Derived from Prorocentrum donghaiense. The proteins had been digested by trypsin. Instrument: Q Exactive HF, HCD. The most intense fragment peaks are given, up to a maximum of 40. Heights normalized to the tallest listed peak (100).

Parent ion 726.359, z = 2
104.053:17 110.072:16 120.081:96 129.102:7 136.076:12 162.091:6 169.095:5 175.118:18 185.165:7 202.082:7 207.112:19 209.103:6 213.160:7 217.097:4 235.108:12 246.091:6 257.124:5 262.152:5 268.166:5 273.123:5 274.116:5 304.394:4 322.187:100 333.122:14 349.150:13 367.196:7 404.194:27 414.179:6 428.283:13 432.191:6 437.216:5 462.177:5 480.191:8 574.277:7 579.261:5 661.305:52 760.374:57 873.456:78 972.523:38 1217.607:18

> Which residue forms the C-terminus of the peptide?
R, arginine.

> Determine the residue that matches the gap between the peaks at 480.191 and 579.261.
The spacing comes out at 99.070. That corresponds to valine (V), residue mass 99.068.

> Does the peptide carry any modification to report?
No, there is none to report.

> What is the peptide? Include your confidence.
FSGGMVLVSHDFR
Assignment confidence: almost certain, 99%

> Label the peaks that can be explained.
M immonium = 104.053, H immonium = 110.072, F immonium = 120.081, y1 = 175.118, internal-VL-CO = 185.165, internal-SGG = 202.082, a2 = 207.112, internal-VL = 213.160, b2-H2O = 217.097, b2 = 235.108, internal-GGM = 246.091, b3-H2O = 274.116, y2 = 322.187, internal-SGGM = 333.122, b4 = 349.150, y3 = 437.216, b5-H2O = 462.177, b5 = 480.191, y4 = 574.277, b6 = 579.261, y5 = 661.305, y6 = 760.374, y7 = 873.456, y8 = 972.523, y11 = 1217.607

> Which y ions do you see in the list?
y1, y2, y3, y4, y5, y6, y7, y8 and y11.

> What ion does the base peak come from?
The signal at m/z 322.187 corresponds to y2, namely the last 2 residues (FR), charge 1+.

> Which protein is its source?
ATP-dependent transporter ycf16 (PCOR1329_LOCUS23328, A0ABN9RU62, Prorocentrum cordatum), residues 5 to 17.

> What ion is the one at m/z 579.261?
The m/z 579.261 peak is b6, meaning the first 6 residues (FSGGMV), charge 1+.